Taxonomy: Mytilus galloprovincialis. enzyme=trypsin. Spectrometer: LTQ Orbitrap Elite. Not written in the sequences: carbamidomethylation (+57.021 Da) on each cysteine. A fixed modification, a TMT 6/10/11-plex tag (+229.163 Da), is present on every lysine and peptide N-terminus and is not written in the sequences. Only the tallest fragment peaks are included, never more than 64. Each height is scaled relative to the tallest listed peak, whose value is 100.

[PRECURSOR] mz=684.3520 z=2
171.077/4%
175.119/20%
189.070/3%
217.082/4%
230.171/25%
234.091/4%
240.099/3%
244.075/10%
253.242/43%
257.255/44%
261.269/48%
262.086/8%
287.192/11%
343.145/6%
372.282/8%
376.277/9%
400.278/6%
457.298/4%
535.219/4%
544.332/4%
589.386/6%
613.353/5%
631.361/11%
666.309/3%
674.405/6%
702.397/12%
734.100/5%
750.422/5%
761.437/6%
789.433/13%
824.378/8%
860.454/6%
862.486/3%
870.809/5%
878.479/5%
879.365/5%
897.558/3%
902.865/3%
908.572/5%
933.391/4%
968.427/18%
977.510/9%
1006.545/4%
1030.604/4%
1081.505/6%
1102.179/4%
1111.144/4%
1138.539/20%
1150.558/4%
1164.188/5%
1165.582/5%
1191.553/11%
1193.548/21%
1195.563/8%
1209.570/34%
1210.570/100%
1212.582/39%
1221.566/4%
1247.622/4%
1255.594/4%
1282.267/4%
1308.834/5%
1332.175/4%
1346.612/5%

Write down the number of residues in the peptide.
It contains 12 residues.

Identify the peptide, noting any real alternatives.
GIGSSASTSSER (prob. 99%)

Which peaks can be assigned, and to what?
175.119: y1; 230.171: whole tag; 287.192: b1; 372.282: a2; 400.278: b2; 457.298: b3; 544.332: b4; 613.353: b5-H2O; 631.361: b5; 666.309: y6; 674.405: a6; 702.397: b6; 761.437: a7; 789.433: b7; 824.378: y8; 968.427: y10; 977.510: b9; 1081.505: y11

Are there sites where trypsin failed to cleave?
Missed cleavages: none.